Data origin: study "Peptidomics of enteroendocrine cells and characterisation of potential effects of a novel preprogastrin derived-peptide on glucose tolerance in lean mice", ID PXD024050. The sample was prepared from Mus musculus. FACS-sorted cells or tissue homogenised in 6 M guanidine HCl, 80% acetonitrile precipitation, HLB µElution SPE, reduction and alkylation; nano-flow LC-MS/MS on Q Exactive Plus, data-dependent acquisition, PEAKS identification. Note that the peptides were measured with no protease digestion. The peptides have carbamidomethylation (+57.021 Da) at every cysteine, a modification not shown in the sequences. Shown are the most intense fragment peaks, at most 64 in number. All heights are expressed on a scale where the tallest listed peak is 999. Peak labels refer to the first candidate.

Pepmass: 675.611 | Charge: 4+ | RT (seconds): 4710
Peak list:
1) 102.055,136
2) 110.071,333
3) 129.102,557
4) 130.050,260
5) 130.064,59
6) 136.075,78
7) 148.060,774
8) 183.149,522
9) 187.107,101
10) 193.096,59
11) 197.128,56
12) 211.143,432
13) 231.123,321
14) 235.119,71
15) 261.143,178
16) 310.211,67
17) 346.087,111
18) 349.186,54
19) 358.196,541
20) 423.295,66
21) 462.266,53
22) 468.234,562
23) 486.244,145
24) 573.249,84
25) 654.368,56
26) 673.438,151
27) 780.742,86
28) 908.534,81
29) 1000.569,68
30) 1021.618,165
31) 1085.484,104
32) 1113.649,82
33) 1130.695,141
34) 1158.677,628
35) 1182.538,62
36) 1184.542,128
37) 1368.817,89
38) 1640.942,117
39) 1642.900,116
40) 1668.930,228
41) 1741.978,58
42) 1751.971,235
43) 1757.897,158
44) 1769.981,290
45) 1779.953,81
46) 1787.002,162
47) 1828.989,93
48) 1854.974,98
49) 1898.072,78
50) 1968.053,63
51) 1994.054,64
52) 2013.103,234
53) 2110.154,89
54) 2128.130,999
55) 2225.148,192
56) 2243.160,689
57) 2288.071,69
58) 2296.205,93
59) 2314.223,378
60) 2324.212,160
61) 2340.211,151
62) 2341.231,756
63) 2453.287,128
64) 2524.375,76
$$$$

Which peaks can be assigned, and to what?
148.060: y1 +E
261.143: y2 +L
358.196: y3 +P
349.186: b3 +GYK
486.244: b4 +H
908.534: b8
1021.618: b9 +L
1158.677: b10 +H
1368.817: b12 +PL
1668.930: b15 +GGW
1769.981: b16 +T
1898.072: b17 +K
2013.103: b18 +D
2128.130: b19 +D
2243.160: b20 +D
130.050: y1-18
468.234: b4-18
1751.971: b16-18
2225.148: b20-18
2324.212: b21-18
193.096: a2
1640.942: a15
1741.978: a16
183.149: int(PL-28)
197.128: int(PV)
211.143: int(PL)
235.119: int(HP)
310.211: int(PVL)
346.087: int(DDD)
423.295: int(PVLL)
673.438: int(PVLLLH)
102.055: Imm-E
110.071: Imm-H
136.075: Imm-Y

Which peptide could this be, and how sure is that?
GYKHPVLLLHPLGGWTKDDDVPLE [almost certain]

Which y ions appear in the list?
y1, y2 and y3.

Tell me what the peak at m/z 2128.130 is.
The peak at m/z 2128.130 is assigned to b19, which represents the first 19 residues (GYKHPVLLLHPLGGWTKDD), charge 1+.